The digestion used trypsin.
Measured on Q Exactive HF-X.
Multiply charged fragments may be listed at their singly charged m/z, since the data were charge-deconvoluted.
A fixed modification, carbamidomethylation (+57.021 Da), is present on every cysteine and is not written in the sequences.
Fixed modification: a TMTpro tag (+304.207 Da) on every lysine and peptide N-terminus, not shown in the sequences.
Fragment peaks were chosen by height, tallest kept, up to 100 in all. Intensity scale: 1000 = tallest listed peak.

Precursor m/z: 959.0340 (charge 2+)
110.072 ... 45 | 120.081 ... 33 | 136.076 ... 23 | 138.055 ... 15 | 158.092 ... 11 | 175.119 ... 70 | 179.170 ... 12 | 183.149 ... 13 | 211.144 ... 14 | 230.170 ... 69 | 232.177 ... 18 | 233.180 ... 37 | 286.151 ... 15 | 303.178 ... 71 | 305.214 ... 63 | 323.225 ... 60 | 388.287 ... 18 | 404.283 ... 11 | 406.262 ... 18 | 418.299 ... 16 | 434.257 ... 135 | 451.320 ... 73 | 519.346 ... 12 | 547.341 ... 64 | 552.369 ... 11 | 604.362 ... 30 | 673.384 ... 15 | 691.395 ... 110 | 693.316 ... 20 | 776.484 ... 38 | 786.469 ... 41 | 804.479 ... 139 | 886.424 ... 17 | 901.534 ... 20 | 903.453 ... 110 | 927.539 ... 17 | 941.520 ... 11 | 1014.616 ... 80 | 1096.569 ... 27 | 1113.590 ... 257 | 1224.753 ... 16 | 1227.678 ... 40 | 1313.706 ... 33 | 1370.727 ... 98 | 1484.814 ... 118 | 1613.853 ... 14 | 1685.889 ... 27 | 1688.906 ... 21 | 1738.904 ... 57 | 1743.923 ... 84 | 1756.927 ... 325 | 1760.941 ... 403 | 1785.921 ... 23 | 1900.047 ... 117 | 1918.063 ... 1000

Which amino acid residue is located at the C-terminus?
R = arginine.

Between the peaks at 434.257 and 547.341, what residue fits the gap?
Gap: 113.084 | Match: leucine or isoleucine (L/I) | Residue mass: 113.084

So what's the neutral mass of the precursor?
The expression (m/z − 1.00728) × 2 evaluates to 1916.053 Da.

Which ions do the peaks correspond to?
- 175.119: y1 +R
- 303.178: y2 +Q
- 693.316: y6
- 903.453: y8 +PL
- 1113.590: y10 +PL
- 1313.706: y12 +SL
- 1370.727: y13 +G
- 434.257: b1 +E
- 547.341: b2 +L
- 604.362: b3 +G
- 691.395: b4 +S
- 804.479: b5 +L
- 901.534: b6 +P
- 1014.616: b7 +L
- 1224.753: b9 +PL
- 158.092: y1-17
- 286.151: y2-17
- 886.424: y8-17
- 1096.569: y10-17
- 673.384: b4-18
- 786.469: b5-18
- 406.262: a1
- 519.346: a2
- 776.484: a5
- 305.214: cleaved tag

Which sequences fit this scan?
1. ELGSLPLPLSSSEQR	0.99

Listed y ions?
y1, y2, y6, y8, y10, y12 and y13.

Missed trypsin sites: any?
No.

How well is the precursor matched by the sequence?
The theoretical m/z is 959.0342, which gives an error of -0.3 ppm.

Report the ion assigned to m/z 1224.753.
The peak at m/z 1224.753 belongs to b9, i.e. the first 9 residues (ELGSLPLPL), charge 1+.